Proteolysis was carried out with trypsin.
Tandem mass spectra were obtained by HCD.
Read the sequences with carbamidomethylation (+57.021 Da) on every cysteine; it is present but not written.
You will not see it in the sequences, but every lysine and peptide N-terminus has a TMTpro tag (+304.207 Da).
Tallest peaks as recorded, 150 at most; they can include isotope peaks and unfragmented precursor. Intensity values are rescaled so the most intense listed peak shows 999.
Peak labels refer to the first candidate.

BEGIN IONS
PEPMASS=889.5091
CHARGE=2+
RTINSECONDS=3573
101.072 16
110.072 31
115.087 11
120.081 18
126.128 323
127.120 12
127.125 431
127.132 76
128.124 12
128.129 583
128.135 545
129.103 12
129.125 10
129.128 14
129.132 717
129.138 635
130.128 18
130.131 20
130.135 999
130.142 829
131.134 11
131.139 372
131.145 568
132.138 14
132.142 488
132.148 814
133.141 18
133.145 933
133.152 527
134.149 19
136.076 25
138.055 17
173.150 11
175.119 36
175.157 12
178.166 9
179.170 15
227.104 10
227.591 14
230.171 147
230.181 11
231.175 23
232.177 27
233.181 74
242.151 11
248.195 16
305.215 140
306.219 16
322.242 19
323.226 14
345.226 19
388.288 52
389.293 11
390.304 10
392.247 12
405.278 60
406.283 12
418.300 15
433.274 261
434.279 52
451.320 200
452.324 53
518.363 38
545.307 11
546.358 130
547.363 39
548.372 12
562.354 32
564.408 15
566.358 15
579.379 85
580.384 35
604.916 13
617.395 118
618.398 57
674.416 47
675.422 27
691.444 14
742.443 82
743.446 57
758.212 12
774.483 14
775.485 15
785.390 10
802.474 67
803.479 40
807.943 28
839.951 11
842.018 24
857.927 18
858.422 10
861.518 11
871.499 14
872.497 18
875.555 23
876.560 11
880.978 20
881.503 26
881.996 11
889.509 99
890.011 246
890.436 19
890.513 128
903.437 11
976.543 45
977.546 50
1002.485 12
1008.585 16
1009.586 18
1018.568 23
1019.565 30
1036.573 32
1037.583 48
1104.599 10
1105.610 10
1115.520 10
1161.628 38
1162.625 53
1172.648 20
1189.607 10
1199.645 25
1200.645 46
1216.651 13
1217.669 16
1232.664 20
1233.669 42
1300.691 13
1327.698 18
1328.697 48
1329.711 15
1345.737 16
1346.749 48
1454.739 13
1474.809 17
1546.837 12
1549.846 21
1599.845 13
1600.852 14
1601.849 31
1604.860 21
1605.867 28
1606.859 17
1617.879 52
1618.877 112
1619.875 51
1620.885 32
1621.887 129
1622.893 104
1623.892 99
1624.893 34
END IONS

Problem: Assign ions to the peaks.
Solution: 451.320 [y1], 579.379 [y2], 742.443 [y3], 976.543 [y5], 1104.599 [y6], 1161.628 [y7], 1232.664 [y8], 1345.737 [y9], 433.274 [b1], 546.358 [b2], 617.395 [b3], 674.416 [b4], 802.474 [b5], 1036.573 [b7], 1199.645 [b8], 1327.698 [b9], 562.354 [y2-NH3], 871.499 [b6-H2O], 1018.568 [b7-H2O], 405.278 [a1], 518.363 [a2], 774.483 [a5], 1008.585 [a7], 889.509 [precursor²⁺], 242.151 [int(LAG)], 101.072 [imm(Q)], 120.081 [imm(F)], 136.076 [imm(Y)], 305.215 [whole tag], 126.128 [tag reporter], 127.120 [tag reporter], 127.125 [tag reporter], 127.132 [tag reporter], 128.124 [tag reporter], 128.129 [tag reporter], 128.135 [tag reporter], 129.125 [tag reporter], 129.128 [tag reporter], 129.132 [tag reporter], 129.138 [tag reporter], 130.128 [tag reporter], 130.131 [tag reporter], 130.135 [tag reporter], 130.142 [tag reporter], 131.134 [tag reporter], 131.139 [tag reporter], 131.145 [tag reporter], 132.138 [tag reporter], 132.142 [tag reporter], 132.148 [tag reporter], 133.141 [tag reporter], 133.145 [tag reporter], 133.152 [tag reporter], 134.149 [tag reporter], 306.219 [whole tag M+1], 406.283 [a1 M+1], 434.279 [b1 M+1], 452.324 [y1 M+1], 547.363 [b2 M+1], 580.384 [y2 M+1], 618.398 [b3 M+1], 675.422 [b4 M+1], 743.446 [y3 M+1], 803.479 [b5 M+1], 977.546 [y5 M+1], 1009.586 [a7 M+1], 1105.610 [y6 M+1], 1162.625 [y7 M+1]

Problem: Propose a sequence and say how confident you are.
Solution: QLAGQSFYQK
Posterior probability: 99%

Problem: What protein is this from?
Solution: Filamin-binding LIM protein 1 (FBLIM1, Q8WUP2, Homo sapiens), residues 217 to 226.

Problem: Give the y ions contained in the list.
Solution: y1, y2, y3, y5, y6, y7, y8 and y9.